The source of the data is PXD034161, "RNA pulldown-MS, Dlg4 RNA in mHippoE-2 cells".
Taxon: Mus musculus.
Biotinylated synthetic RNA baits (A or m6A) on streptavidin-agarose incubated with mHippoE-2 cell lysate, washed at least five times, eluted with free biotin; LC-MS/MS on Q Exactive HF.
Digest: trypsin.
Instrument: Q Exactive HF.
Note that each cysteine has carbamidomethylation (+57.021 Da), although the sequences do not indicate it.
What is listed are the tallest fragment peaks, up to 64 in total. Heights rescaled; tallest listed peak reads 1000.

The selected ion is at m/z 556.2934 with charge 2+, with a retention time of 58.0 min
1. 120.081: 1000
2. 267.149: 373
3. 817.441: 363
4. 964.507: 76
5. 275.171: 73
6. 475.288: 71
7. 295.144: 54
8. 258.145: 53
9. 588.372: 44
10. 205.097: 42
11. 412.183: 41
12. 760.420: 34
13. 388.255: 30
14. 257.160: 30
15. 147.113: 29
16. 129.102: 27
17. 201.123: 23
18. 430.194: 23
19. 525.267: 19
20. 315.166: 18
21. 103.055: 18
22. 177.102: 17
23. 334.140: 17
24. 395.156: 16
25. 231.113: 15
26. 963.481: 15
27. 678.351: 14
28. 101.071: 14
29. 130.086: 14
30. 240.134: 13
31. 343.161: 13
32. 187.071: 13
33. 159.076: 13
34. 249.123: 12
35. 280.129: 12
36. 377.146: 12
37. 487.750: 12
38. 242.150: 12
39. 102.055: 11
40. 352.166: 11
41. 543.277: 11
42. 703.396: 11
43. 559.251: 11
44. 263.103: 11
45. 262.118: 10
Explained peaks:
- y1 +K, 147.113
- y7, 760.420
- y8 +G, 817.441
- y9 +F, 964.507
- b2 +FF, 295.144
- b3 +G, 352.166
- y1-H2O, 129.102
- y1-NH3, 130.086
- a2, 267.149
- internal FG-CO, 177.102
- internal FG, 205.097
- imm. F, 120.081
Putative peptide: FFGDNGLTLK, 0.90
Elemental formula: C52H78N12O15 | Theoretical neutral mass: 1110.5710 Da | Intensity explained: 74% | Backbone bonds with an ion: 4 of 9 | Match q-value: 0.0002 | Neutral mass: 1110.572 Da | Stretches of unproven order: D4-L9